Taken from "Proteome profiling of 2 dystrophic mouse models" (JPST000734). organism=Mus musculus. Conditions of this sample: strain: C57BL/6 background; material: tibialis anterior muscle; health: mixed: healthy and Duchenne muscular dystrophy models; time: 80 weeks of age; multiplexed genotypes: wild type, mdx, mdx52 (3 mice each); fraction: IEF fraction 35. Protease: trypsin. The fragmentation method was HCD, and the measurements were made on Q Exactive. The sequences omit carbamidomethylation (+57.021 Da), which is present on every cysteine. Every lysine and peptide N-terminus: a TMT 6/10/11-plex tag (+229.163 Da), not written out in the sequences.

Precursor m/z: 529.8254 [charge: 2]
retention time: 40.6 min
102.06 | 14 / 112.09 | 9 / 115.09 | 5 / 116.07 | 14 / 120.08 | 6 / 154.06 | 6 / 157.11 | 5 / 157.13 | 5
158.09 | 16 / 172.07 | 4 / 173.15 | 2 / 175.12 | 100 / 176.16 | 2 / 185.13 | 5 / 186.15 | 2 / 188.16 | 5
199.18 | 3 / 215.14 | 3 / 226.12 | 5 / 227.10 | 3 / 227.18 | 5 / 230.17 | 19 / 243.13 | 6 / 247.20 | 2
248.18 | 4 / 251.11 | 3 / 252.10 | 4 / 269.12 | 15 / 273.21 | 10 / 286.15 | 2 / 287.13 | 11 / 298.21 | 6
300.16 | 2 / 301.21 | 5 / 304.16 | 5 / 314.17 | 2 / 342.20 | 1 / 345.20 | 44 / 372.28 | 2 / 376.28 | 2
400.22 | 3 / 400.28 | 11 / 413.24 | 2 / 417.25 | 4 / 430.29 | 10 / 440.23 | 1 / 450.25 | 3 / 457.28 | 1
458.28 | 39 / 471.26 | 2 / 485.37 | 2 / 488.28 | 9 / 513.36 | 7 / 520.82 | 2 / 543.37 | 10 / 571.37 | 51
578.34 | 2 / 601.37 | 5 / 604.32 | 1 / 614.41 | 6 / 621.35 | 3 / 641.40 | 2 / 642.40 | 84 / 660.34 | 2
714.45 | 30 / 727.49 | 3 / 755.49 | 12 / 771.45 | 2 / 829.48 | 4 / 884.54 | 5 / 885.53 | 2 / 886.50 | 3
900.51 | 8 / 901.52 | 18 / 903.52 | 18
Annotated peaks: 175.12: y(1) +R | 304.16: y(2) +E | 417.25: y(3) +I | 488.28: y(4) +A | 601.37: y(5) +I | 714.45: y(6) +L | 345.20: b(1) +D | 458.28: b(2) +L | 571.37: b(3) +I | 642.40: b(4) +A | 755.49: b(5) +I | 157.11: y(1)-H2O | 158.09: y(1)-NH3 | 286.15: y(2)-H2O | 287.13: y(2)-NH3 | 400.22: y(3)-NH3 | 471.26: y(4)-NH3 | 430.29: a(2) | 543.37: a(3) | 614.41: a(4) | 727.49: a(5) | 520.82: p-H2O++ | 157.13: IA-CO internal | 185.13: IA internal | 199.18: LI-CO internal | 215.14: IE-CO internal | 227.18: LI internal | 243.13: IE internal | 298.21: LIA internal | 314.17: AIE internal | 102.06: E immonium | 112.09: R-NH3 immonium | 230.17: whole tag
Peptide: DLIAIER
Reliability: uncertain, 50%
Lower-ranked matches: DILALER [uncertain, 50%]
Leucine and isoleucine cannot be told apart here.